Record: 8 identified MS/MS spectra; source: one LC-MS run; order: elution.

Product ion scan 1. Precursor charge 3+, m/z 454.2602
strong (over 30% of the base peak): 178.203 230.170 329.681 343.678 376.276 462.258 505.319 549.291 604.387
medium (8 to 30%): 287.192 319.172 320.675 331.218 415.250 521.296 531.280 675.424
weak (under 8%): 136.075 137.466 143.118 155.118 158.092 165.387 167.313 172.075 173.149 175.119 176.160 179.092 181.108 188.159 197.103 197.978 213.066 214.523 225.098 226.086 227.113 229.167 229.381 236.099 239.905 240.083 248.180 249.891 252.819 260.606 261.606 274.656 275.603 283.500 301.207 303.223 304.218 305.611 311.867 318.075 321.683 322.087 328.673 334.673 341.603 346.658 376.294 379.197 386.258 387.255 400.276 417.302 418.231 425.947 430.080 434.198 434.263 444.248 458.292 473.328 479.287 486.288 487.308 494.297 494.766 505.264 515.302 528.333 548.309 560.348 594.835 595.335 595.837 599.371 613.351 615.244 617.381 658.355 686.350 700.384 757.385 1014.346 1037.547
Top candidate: [TMT6plex]-TMSHAVEK[TMT6plex]
Estimated confidence: almost certain
Runners-up: none
Peak annotations:
internal-SH-CO	197.103
internal-SH	225.098
cleaved tag	230.170
a1+	303.223
b1+	331.218
b4-H2O++	334.673
b4++	343.678
y1+	376.276
b5++	379.197
a2+	434.263
b2-H2O+	444.248
b2+	462.258
y2-H2O+	487.308
y2+	505.319
a3+	521.296
b3-H2O+	531.280
b3+	549.291
y3+	604.387
a4+	658.355
y4+	675.424
b4+	686.350
b5+	757.385

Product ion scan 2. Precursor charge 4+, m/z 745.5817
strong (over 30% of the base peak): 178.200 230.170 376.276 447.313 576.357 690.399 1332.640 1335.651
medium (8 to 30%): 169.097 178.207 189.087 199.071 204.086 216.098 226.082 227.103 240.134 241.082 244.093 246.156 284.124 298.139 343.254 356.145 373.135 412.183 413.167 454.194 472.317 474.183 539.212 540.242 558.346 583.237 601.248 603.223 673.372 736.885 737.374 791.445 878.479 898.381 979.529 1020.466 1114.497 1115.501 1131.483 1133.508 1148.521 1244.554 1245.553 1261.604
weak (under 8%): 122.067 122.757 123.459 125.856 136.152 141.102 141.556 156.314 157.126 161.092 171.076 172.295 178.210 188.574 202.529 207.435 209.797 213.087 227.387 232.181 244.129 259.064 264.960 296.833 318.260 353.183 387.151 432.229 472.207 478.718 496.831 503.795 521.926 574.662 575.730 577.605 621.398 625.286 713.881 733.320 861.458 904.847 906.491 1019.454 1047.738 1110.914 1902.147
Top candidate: TSGPEEPAENQEETENEETSTNEAK[TMT6plex]
Estimated confidence: highly likely
Runners-up: none
Peak annotations:
a2+	161.092
b2-H2O+	171.076
b2+	189.087
cleaved tag	230.170
internal-GPE	284.124
internal-EPA	298.139
internal-PEE	356.145
internal-ENE	373.135
y1+	376.276
internal-QEE	387.151
internal-PAEN	412.183
internal-GPEE	413.167
y2+	447.313
b5-H2O+	454.194
b5+	472.207
internal-ETEN	474.183
internal-PAENQ	540.242
y3-H2O+	558.346
y3+	576.357
b6-H2O+	583.237
b6+	601.248
y4-NH3+	673.372
y4+	690.399
y5+	791.445
y6-NH3+	861.458
y6+	878.479
b9+	898.381
y7+	979.529
y20-H2O++	1245.553

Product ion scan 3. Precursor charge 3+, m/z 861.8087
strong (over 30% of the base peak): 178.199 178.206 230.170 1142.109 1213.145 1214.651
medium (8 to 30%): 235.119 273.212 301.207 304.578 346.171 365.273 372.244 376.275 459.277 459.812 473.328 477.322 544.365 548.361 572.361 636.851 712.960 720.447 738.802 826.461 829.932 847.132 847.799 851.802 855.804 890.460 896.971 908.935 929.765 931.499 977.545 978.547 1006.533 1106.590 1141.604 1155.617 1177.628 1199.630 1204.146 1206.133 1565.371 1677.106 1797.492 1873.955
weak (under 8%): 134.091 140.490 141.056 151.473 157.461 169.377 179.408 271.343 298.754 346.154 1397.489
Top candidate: [TMT6plex]-AASLGSSQPSRPHVGEAATATK[TMT6plex] isolated at M+2
Estimated confidence: highly likely
Runners-up: none
Peak annotations:
cleaved tag	230.170
a1+	273.212
b1+	301.207
b2+	372.244
y1+	376.275
b3+	459.277
y2+	477.322
a4+	544.365
y3+	548.361
b4+	572.361
y5+	720.447
b8+	931.499
y8+	977.545
y8+ 13C	978.547

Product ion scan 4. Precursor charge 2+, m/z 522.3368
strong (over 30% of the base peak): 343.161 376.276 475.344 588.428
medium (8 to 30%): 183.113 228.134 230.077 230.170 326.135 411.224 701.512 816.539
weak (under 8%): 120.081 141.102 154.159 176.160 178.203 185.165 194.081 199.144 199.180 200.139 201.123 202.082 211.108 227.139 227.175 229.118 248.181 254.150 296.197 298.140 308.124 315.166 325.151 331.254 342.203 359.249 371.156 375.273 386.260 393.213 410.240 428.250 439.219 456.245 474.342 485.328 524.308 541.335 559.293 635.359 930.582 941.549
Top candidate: LNDLLVK[TMT6plex]
Estimated confidence: almost certain
Runners-up: none
Peak annotations:
internal-LL-CO	199.180
a2+	200.139
internal-DL-CO	201.123
internal-ND-CO	202.082
b2-NH3+	211.108
internal-LL	227.175
b2+	228.134
internal-DL	229.118
internal-ND	230.077
cleaved tag	230.170
a3+	315.166
b3-H2O+	325.151
b3-NH3+	326.135
internal-DLL	342.203
b3+	343.161
y1-NH3+	359.249
y1+	376.276
a4+	428.250
b4-NH3+	439.219
b4+	456.245
y2+	475.344
y3+	588.428
y4+	701.512
y5+	816.539
y6+	930.582

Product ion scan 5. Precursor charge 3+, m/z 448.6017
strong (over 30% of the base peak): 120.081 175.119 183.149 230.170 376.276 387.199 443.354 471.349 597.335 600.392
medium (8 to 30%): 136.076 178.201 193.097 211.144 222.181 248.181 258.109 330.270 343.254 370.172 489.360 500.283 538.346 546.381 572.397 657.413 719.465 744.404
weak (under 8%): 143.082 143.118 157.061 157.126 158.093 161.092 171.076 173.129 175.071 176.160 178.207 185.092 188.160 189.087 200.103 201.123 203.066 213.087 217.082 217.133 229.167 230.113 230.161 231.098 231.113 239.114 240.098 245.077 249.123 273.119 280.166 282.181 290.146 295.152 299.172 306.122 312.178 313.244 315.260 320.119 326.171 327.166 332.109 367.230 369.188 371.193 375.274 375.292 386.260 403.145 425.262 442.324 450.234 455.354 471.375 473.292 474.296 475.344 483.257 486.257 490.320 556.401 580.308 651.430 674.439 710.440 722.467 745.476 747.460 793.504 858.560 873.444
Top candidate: K[TMT6plex]IEFPLPDR
Estimated confidence: highly likely
Runners-up: none
Peak annotations:
imm. F	120.081
y1-NH3+	158.093
y1+	175.119
internal-PL-CO	183.149
internal-PD-CO	185.092
internal-PL	211.144
internal-PD	213.087
cleaved tag	230.170
y2-NH3+	273.119
y2+	290.146
y5++	299.172
internal-LPD	326.171
a1+	330.270
y3-H2O+	369.188
y3-NH3+	370.172
y3+	387.199
a2+	443.354
b2+	471.349
y4-NH3+	483.257
y4+	500.283
a3+	572.397
y5-NH3+	580.308
y5+	597.335
b3+	600.392
a4+	719.465
y6+	744.404
b4+	747.460
y7+	873.444

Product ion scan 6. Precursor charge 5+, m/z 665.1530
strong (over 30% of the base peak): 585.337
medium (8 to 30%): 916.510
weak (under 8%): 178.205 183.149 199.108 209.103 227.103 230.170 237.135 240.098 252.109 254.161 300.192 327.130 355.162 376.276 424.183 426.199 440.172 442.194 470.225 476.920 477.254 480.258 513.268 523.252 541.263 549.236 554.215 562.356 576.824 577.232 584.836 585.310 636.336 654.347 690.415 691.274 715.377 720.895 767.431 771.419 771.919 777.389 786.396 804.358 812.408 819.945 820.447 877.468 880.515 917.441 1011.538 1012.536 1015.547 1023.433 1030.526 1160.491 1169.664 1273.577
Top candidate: IPEQSVLLLHAC[Carbamidomethyl]AHNPTGVDPRPEQWK[TMT6plex]
Estimated confidence: highly likely
Runners-up: none
Peak annotations:
a2+	183.149
internal-PT	199.108
internal-HA	209.103
internal-PE	227.103
cleaved tag	230.170
internal-HN	252.109
internal-PR	254.161
internal-SVL	300.192
internal-PEQ	355.162
y1+	376.276
internal-HAC[Carbamidomethyl]A	440.172
internal-PEQS	442.194
internal-PTGVD	470.225
internal-PRPE	480.258
internal-PEQSV	541.263
y2+	562.356
y7-NH3++	576.824
y7++	585.337
b6-H2O+	636.336
b6+	654.347
y3+	690.415
y10++	720.895
b7+	767.431
y11++	771.419
y11++ 13C	771.919
y12++	819.945
y12++ 13C	820.447
b8+	880.515
y5+	916.510
y7+	1169.664

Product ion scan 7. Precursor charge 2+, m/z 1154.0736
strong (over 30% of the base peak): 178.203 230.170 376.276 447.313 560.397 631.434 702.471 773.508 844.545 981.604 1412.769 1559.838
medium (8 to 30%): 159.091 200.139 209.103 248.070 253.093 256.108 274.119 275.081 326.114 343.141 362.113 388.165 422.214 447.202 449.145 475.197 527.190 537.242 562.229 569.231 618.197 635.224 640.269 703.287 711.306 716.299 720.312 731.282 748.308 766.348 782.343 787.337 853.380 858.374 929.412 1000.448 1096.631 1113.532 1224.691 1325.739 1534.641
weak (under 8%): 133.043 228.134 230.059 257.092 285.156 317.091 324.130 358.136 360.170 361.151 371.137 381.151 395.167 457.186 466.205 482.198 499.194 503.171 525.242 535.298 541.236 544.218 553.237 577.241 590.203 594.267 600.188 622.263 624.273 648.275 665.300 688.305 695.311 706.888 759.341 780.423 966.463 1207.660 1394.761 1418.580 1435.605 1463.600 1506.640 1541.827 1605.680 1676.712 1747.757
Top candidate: WSSC[Carbamidomethyl]NIFSTQDHAAAAIAK[TMT6plex]
Estimated confidence: almost certain
Runners-up: none
Peak annotations:
imm. C(cam)	133.043
imm. W	159.091
internal-NI-CO	200.139
internal-HA	209.103
internal-NI	228.134
internal-SC[Carbamidomethyl]-H2O	230.059
cleaved tag	230.170
internal-SC[Carbamidomethyl]	248.070
internal-DH	253.093
b2-H2O+	256.108
b2+	274.119
internal-C[Carbamidomethyl]N	275.081
internal-AAAA	285.156
internal-DHA	324.130
b3-H2O+	343.141
b3+	361.151
internal-SC[Carbamidomethyl]N	362.113
y1+	376.276
internal-QDH	381.151
internal-C[Carbamidomethyl]NI	388.165
internal-DHAA	395.167
y2+	447.313
internal-SSC[Carbamidomethyl]N	449.145
internal-SC[Carbamidomethyl]NI	475.197
internal-TQDH	482.198
b4-H2O+	503.171
y3+	560.397
b5-NH3+	618.197
y4+	631.434
b5+	635.224
y5+	702.471
y12++	706.888
a6+	720.312
b6-NH3+	731.282
b6+	748.308
y6+	773.508
y13++	780.423
y7+	844.545
y8+	981.604
y9+	1096.631
y10-NH3+	1207.660
y10+	1224.691
y11+	1325.739
y12-H2O+	1394.761
y12+	1412.769
a12+	1435.605
b12+	1463.600
a13+	1506.640
b13+	1534.641
y13-H2O+	1541.827
y13+	1559.838
b14+	1605.680
b15+	1676.712
b16+	1747.757

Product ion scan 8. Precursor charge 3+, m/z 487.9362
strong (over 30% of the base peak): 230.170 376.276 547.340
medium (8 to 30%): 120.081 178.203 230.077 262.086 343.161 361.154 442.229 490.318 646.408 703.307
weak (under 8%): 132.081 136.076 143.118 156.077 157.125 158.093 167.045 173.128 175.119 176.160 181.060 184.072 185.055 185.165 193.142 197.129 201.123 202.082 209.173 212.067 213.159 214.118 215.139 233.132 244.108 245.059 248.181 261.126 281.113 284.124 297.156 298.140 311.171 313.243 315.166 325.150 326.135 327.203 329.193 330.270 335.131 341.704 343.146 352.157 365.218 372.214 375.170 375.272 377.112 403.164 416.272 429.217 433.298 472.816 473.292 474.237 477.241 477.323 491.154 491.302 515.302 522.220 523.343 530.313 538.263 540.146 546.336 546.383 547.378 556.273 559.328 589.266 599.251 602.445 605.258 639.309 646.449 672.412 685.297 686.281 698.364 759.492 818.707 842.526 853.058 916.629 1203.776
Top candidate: NDIVNM[Oxidation]LVGNK[TMT6plex]
Estimated confidence: almost certain
Runners-up: none
Peak annotations:
internal-IV-CO	185.165
a2+	202.082
b2-H2O+	212.067
internal-IV	213.159
internal-VN	214.118
b2+	230.077
cleaved tag	230.170
internal-M[Oxidation]L-CO	233.132
internal-M[Oxidation]L	261.126
internal-NM[Oxidation]	262.086
a3+	315.166
b3-H2O+	325.150
b3-NH3+	326.135
internal-IVN	327.203
b3+	343.161
internal-VNM[Oxidation]	361.154
internal-NM[Oxidation]L	375.170
y1+	376.276
b4+	442.229
y2-NH3+	473.292
internal-IVNM[Oxidation]	474.237
y2+	490.318
y3-NH3+	530.313
b5-H2O+	538.263
y3+	547.340
b5+	556.273
b6-CH4SO+	639.309
y4+	646.408
b6-H2O+	685.297
b6-NH3+	686.281
b6+	703.307
y5+	759.492
y6-CH4SO+	842.526

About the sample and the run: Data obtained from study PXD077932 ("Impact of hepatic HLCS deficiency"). Sample species: Mus musculus. Recorded for this sample: run type: fraction series; material: liver; genotype: Hlcs floxed; time: 24 h fasted; tmt mix: eGFP-injected control and iCre-injected Hlcs liver knockout; fraction: 2. Digested with trypsin. Mass spectrometer: Orbitrap Fusion Lumos. Fragmentation method: HCD.